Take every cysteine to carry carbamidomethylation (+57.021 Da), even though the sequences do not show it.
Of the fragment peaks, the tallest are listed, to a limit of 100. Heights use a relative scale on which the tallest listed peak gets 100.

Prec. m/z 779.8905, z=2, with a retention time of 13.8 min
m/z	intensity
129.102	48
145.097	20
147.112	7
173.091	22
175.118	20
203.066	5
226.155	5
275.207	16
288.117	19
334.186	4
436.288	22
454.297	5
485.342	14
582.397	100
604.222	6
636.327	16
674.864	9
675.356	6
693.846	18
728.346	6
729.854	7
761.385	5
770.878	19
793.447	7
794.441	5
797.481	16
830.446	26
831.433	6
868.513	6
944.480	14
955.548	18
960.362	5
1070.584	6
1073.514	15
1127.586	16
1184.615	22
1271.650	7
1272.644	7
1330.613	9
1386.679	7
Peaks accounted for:
147.112	y1 +K
275.207	y2 +K
485.342	y4 +PI
582.397	y5 +P
797.481	y7 +SQ
868.513	y8 +A
955.548	y9 +S
1070.584	y10 +D
1127.586	y11 +G
1184.615	y12 +G
1271.650	y13 +S
636.327	y13^2
1386.679	y14 +D
693.846	y14^2
173.091	b2 +TA
288.117	b3 +D
604.222	b7
129.102	y1-18
960.362	b11-17
145.097	a2
770.878	parent-18^2
203.066	internal-DS
436.288	internal-PPIK
1272.644	y13 M+1
Ranking:
1. TADSGGDSASQPPIKK | 99%
PTMs: none | Theoretical neutral mass: 1557.7635 Da | Mass error: +1.9 ppm | Matched intensity: 74% | Bonds covered: 12 of 15

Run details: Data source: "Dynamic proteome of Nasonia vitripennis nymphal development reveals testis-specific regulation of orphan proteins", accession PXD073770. Sample: Nasonia vitripennis. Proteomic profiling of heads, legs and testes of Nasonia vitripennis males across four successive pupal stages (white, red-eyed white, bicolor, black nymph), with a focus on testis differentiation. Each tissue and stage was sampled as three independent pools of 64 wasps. Protease for the digest: trypsin. Acquisition instrument: Q Exactive HF.